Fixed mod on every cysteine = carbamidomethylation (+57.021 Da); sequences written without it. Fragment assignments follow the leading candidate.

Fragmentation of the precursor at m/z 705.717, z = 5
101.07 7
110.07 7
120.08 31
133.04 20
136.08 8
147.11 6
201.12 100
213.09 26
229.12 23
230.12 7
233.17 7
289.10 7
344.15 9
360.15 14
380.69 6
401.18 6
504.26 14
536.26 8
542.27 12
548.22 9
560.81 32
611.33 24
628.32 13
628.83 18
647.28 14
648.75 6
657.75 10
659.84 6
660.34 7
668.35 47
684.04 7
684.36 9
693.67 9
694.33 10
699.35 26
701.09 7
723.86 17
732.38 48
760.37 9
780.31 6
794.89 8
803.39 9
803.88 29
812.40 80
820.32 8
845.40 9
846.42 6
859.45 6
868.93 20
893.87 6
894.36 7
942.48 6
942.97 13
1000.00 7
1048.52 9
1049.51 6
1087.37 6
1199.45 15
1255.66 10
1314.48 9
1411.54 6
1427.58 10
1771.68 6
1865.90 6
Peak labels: 147.11 [y1 +K] | 504.26 [y8++] | 560.81 [y9++ +L] | 611.33 [y10++ +T] | 668.35 [y11++ +N] | 732.38 [y12++ +Q] | 812.40 [y13++ +C] | 868.93 [y14++ +I] | 942.48 [y15++ +F] | 1000.00 [y16++ +D] | 1048.52 [y17++ +P] | 699.35 [y17+++] | 229.12 [b2 +ID] | 659.84 [y11-NH3++] | 723.86 [y12-NH3++] | 803.39 [y13-H2O++] | 803.88 [y13-NH3++] | 1865.90 [y15-H2O] | 1411.54 [b12-H2O] | 1771.68 [b15-NH3] | 201.12 [a2] | 213.09 [PD internal] | 289.10 [CQ internal] | 360.15 [PDF internal] | 101.07 [Q immonium] | 110.07 [H immonium] | 120.08 [F immonium] | 133.04 [C(cam) immonium]
Suggested sequence: IDECESGIHN(deam)CLPDFICQNTLGSFRCRPK
Certainty: 0.70
Lower-ranked matches: IDECESGIHNCLPDFICQNTLGSFRCRPK isolated at M+1 (0.20)
Deamidation and a 13C precursor both add about 1 Da.
Protein match: Fibulin-1 (FBLN1, P23142); Protein's organism: Homo sapiens; Precursor neutral mass: 3523.549 Da

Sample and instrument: The sample material stems from Homo sapiens. Precursors were fragmented using HCD.